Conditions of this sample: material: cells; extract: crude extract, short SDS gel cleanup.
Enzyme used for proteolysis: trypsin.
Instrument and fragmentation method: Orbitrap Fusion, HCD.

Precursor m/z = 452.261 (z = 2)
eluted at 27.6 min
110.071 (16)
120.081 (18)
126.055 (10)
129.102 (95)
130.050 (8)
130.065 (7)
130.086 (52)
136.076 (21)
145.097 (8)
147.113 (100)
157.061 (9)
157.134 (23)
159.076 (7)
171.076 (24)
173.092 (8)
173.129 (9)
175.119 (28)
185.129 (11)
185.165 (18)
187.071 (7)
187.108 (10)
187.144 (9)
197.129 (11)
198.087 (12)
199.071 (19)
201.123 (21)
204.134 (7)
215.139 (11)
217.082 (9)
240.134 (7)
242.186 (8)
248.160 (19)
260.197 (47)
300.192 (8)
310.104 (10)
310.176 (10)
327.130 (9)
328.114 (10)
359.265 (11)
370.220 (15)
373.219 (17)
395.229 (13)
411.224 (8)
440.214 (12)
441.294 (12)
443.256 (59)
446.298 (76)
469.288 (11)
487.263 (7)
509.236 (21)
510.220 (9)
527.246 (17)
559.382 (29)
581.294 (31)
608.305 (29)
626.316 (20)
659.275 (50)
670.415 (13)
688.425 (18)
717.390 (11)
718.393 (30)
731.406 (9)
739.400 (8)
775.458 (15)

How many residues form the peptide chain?
Length: 8 residues.

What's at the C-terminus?
Lysine, symbol K.

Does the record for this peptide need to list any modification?
No, none.

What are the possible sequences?
QSEISVIK
Chance of being right: 99%

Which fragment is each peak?
y1 = 147.11, y2 = 260.20, y3 = 359.27, y4 = 446.30, y5 = 559.38, y6 = 688.43, y7 = 775.46, y1-H2O = 129.10, y1-NH3 = 130.09, y2-H2O = 242.19, y4-NH3++ = 215.14, y6-H2O = 670.42, b2-H2O = 198.09, b2-NH3 = 199.07, b3-H2O = 327.13, b3-NH3 = 328.11, b4-H2O = 440.21, b5-H2O = 527.25, b6-H2O = 626.32, b7-H2O = 739.40, precursor-H2O++ = 443.26, IS-CO internal = 173.13, SV internal = 187.11, IS internal = 201.12, SE internal = 217.08, ISV internal = 300.19

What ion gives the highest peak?
m/z 147.113 is labelled y1, which refers to the last residue (K), charge 1+.

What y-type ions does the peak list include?
y1, y2, y3, y4, y5, y6 and y7.

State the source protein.
Probable GTP-binding protein EngB (engB, A0A2D3W752, Sulfurospirillum cavolei), residues 160 to 167 (shared; other genes: 1).